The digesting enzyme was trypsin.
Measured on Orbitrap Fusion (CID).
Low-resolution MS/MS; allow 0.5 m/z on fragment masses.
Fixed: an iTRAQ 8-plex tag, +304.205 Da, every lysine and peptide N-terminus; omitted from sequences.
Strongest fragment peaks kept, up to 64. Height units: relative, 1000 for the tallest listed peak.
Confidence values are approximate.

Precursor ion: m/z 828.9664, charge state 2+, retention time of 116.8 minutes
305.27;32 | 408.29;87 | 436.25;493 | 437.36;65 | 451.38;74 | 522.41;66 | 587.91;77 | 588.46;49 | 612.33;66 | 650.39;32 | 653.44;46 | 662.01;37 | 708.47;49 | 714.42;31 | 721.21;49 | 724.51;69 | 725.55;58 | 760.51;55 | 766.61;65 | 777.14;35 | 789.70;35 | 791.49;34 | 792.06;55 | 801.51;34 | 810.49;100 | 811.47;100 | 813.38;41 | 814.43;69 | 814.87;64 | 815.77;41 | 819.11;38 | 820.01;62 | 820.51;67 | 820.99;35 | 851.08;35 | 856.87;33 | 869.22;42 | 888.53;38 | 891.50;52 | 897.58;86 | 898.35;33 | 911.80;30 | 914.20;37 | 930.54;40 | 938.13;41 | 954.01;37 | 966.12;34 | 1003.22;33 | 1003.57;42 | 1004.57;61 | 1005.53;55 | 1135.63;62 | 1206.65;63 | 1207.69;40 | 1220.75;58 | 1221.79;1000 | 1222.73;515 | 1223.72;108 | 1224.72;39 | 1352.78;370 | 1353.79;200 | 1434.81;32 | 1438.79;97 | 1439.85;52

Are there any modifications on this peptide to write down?
No.

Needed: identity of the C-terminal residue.
K = lysine.

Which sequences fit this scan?
MPNLMLMAK, good

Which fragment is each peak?
451.38	y1
522.41	y2
653.44	y3
766.61	y4
897.58	y5
1221.79	y8
436.25	b1
760.51	b4
891.50	b5
1004.57	b6
1135.63	b7
1206.65	b8
408.29	a1
820.01	p-H2O++
437.36	b1 13C
1207.69	b8 13C
1222.73	y8 13C

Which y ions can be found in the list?
y1, y2, y3, y4, y5 and y8.

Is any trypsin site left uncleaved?
No missed sites.

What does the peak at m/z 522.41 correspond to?
The peak at m/z 522.41 is y2: the last 2 residues (AK), charge 1+.